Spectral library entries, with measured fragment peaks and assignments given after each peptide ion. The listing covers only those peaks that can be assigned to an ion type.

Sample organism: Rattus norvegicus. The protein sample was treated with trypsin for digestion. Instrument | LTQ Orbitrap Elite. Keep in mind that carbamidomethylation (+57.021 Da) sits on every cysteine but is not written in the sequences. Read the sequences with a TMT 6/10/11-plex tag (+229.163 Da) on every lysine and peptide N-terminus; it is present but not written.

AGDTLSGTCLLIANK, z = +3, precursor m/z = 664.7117
133.043; 19 (C(cam) immonium)
230.170; 100 (intact tag)
301.207; 11 (b1)
376.276; 78 (y1)
473.260; 12 (b3)
490.319; 44 (y2)
561.356; 65 (y3)
574.308; 21 (b4)
674.440; 47 (y4)
687.398; 25 (b5)
774.430; 11 (b6)
787.536; 17 (y5)
914.489; 10 (b8-H2O)
932.505; 19 (b8)
1092.545; 25 (b9)
1205.627; 15 (b10)
Estimated probability: 99%

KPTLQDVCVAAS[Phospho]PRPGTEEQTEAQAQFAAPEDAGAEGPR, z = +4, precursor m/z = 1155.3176
101.072; 9 (Q immonium)
120.082; 6 (F immonium)
200.103; 19 (AQ internal)
219.113; 5 (FA internal)
230.170; 8 (intact tag)
271.140; 4 (AQA internal)
328.161; 4 (QAQ internal)
329.193; 22 (y3)
342.129; 6 (PED internal)
347.171; 10 (AQF internal)
449.811; 4 (b4 2+)
499.731; 18 (y10 2+)
513.839; 7 (b5 2+)
571.353; 44 (b6 2+)
586.294; 8 (y6)
587.428; 28 (b1)
620.887; 18 (b7 2+)
657.332; 36 (y7)
700.902; 32 (b8 2+)
750.437; 14 (b9 2+)
772.359; 14 (y8)
785.955; 15 (b10 2+)
821.474; 6 (b11 2+)
855.985; 27 (b12-H3PO4 2+)
901.401; 8 (y9)
978.487; 9 (b22 3+)
982.569; 5 (b14-H3PO4 2+)
998.454; 100 (y10)
1002.169; 10 (b23 3+)
1031.551; 9 (b14 2+)
1044.852; 6 (b24 3+)
1069.490; 41 (y11)
1140.529; 45 (y12)
1141.698; 9 (b6)
1240.770; 4 (b7)
1287.597; 30 (y13)
1397.641; 5 (y14-H2O)
1398.631; 8 (y14-NH3)
1405.644; 8 (y27 2+)
1415.656; 14 (y14)
1418.233; 6 (b22-H3PO4 2+)
1453.763; 6 (b23-H3PO4 2+)
1486.692; 13 (y15)
1502.752; 5 (b23 2+)
1517.786; 6 (b24-H3PO4 2+)
1710.962; 8 (b12-H3PO4)
Estimated probability: 99%